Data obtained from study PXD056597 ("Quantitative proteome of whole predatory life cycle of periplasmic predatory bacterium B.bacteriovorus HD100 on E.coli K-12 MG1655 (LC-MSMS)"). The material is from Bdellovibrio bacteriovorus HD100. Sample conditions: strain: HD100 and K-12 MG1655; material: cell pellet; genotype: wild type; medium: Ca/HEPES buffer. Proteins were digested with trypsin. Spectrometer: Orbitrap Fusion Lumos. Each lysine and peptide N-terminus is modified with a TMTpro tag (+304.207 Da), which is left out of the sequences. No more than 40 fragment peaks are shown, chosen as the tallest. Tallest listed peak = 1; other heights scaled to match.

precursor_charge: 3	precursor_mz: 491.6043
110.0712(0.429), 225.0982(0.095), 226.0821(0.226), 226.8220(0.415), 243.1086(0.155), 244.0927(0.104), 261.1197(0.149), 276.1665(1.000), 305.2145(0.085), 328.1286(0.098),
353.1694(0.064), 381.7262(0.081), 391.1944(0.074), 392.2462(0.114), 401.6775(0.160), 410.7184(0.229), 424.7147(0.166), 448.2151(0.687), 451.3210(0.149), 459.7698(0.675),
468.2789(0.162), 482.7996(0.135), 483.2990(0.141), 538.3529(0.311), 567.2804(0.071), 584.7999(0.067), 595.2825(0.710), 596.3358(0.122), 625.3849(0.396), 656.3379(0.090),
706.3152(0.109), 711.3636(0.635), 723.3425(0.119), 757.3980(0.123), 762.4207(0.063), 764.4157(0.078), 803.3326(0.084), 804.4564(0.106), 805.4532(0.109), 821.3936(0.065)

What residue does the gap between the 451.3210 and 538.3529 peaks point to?
Difference 87.0319, in line with serine (S) (residue mass 87.0320).

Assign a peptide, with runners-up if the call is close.
YQDHSSK, probability 99%

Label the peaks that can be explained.
immonium H (110.0712), intact tag (305.2145), y4++ (381.7262), b4++ (424.7147), y1+ (451.3210), b1+ (468.2789), y2+ (538.3529), b2+ (596.3358), y3+ (625.3849), b3+ (711.3636)

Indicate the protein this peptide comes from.
ABC-type transport system involved in gliding motility (gldG, Q6MP41), residues 147 to 153.

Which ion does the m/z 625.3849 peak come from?
m/z 625.3849 corresponds to y3+, i.e. the last 3 residues (SSK), charge 1+.